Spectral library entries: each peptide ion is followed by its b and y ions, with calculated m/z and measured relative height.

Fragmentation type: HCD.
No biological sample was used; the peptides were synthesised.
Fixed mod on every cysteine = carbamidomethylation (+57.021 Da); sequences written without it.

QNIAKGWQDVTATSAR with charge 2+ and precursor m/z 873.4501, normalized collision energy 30
175.119	6	y1
243.109	30	b2
333.188	6	y3
356.193	28	b3
427.230	12	b4
434.236	6	y4
505.273	5	y5
555.325	2	b5
606.321	15	y6
612.346	7	b6
660.339	22	y12²⁺
695.857	18	y13²⁺
705.389	20	y7
798.426	2	b7
809.421	4	y15²⁺
820.416	15	y8
948.474	23	y9
1041.511	2	b9
1134.554	22	y10
1191.575	100	y11
1241.627	2	b11
1319.670	22	y12
1390.707	19	y13
1503.791	4	y14

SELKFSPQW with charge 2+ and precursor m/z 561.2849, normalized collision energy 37
205.097	100	y1
217.082	79	b2
330.166	13	b3
430.208	31	y3
517.241	9	y4
605.329	31	b5
692.361	60	b6
905.488	10	y7

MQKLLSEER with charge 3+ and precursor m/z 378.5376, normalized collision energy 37
175.119	93	y1
251.146	5	b4²⁺
260.106	13	b2
304.162	87	y2
433.204	22	y3
501.285	11	b4
520.236	100	y4
633.320	63	y5
746.404	59	y6
874.499	4	y7

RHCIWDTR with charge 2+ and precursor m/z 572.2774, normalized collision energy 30
175.119	8	y1
276.167	100	y2
434.698	1	b6²⁺
690.357	1	y5
753.361	2	b5
850.388	1	y6
868.388	85	b6
987.447	7	y7

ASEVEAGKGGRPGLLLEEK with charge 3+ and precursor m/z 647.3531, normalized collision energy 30
147.113	23	y1
159.076	19	b2
276.155	34	y2
288.119	34	b3
387.187	19	b4
405.198	7	y3
516.230	9	b5
521.767	11	b11²⁺
584.838	19	y11²⁺
648.885	14	y12²⁺
677.396	45	y13²⁺
712.915	90	y14²⁺
768.431	19	b16²⁺
777.436	100	y15²⁺
826.970	44	y16²⁺
832.952	27	b17²⁺
891.491	38	y17²⁺
897.473	21	b18²⁺
898.524	7	y8
935.007	11	y18²⁺

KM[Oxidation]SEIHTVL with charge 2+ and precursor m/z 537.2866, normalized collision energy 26
231.170	11	y2
276.138	4	b2
332.218	5	y3
363.170	2	b3
371.681	28	b6²⁺
422.205	100	b7²⁺
469.277	8	y4
471.739	71	b8²⁺
473.239	1	y8²⁺
492.212	5	b4
582.361	3	y5
605.296	10	b5
711.404	1	y6
742.355	17	b6
798.436	5	y7
843.403	8	b7
942.471	1	b8
945.471	11	y8